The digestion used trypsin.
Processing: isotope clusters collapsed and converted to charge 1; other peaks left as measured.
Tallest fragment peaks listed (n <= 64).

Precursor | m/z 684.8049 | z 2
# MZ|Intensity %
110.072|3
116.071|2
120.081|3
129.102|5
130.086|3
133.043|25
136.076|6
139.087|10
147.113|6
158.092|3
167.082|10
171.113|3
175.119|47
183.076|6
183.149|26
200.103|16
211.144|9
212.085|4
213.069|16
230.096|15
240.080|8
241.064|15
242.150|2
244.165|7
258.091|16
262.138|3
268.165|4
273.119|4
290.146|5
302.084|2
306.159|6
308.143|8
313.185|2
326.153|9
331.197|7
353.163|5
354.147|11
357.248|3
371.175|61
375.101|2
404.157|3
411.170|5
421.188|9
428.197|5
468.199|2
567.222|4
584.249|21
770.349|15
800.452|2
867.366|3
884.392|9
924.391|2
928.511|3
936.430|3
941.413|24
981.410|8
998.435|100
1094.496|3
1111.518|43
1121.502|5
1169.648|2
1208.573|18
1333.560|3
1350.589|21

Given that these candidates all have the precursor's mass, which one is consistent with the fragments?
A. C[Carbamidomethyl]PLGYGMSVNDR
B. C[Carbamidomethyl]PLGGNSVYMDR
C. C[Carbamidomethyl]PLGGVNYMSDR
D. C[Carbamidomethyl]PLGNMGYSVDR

The answer is B, C[Carbamidomethyl]PLGGNSVYMDR.

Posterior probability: 0.99
Annotated peaks: {"175.119": "y1", "290.146": "y2", "421.188": "y3", "584.249": "y4", "770.349": "y6", "884.392": "y7", "941.413": "y8", "998.435": "y9", "1111.518": "y10", "1208.573": "y11", "258.091": "b2", "371.175": "b3", "428.197": "b4", "158.092": "y1-NH3", "273.119": "y2-NH3", "404.157": "y3-NH3", "567.222": "y4-NH3", "867.366": "y7-NH3", "924.391": "y8-NH3", "981.410": "y9-NH3", "1094.496": "y10-NH3", "240.080": "b2-H2O", "353.163": "b3-H2O", "133.043": "a1", "230.096": "a2", "171.113": "int LG", "183.149": "int PL-CO", "211.144": "int PL", "268.165": "int PLG", "136.076": "immonium Y"}